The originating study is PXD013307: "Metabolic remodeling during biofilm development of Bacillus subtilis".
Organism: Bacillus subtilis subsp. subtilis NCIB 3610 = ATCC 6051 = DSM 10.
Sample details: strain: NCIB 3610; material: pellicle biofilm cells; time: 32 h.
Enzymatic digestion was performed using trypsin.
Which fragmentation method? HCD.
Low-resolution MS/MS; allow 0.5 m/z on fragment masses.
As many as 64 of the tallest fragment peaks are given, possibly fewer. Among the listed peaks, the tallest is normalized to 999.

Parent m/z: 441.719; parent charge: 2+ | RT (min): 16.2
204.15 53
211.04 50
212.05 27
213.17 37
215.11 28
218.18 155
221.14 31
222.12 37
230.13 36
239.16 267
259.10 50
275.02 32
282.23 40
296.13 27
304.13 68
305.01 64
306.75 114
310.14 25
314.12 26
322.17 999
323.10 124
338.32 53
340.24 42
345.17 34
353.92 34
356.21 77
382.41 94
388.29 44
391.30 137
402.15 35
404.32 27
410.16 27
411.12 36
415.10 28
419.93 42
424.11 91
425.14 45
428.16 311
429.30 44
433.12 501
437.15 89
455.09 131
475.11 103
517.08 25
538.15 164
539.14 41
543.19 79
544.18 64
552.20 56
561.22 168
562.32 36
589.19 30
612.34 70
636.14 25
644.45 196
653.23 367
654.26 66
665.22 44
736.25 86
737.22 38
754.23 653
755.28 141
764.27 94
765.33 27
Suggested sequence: KTDTDFR - 0.99
Chemical formula: C37H59N11O14
Intensity explained: 58%
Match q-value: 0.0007
Order taken from the database: F6-R7
Peak assignments:
204.15 53 ?
211.04 50 ?
212.05 27 ?
213.17 37 b(2)-NH3
215.11 28 ?
218.18 155 ?
221.14 31 ?
222.12 37 ?
230.13 36 b(2)
239.16 267 ?
259.10 50 ?
275.02 32 ?
282.23 40 ?
296.13 27 ?
304.13 68 y(2)-H2O
305.01 64 ?
306.75 114 ?
310.14 25 ?
314.12 26 ?
322.17 999 y(2)
323.10 124 ?
338.32 53 ?
340.24 42 ?
345.17 34 b(3)
353.92 34 ?
356.21 77 ?
382.41 94 ?
388.29 44 ?
391.30 137 ?
402.15 35 ?
404.32 27 ?
410.16 27 ?
411.12 36 ?
415.10 28 ?
419.93 42 ?
424.11 91 ?
425.14 45 ?
428.16 311 b(4)-H2O
429.30 44 b(4)-H2O 13C
433.12 501 precursor-H2O++
437.15 89 y(3)
455.09 131 ?
475.11 103 ?
517.08 25 ?
538.15 164 y(4)
539.14 41 y(4) 13C
543.19 79 b(5)-H2O
544.18 64 ?
552.20 56 ?
561.22 168 b(5)
562.32 36 b(5) 13C
589.19 30 ?
612.34 70 ?
636.14 25 ?
644.45 196 ?
653.23 367 y(5)
654.26 66 y(5) 13C
665.22 44 ?
736.25 86 y(6)-H2O
737.22 38 ?
754.23 653 y(6)
755.28 141 y(6) 13C
764.27 94 ?
765.33 27 ?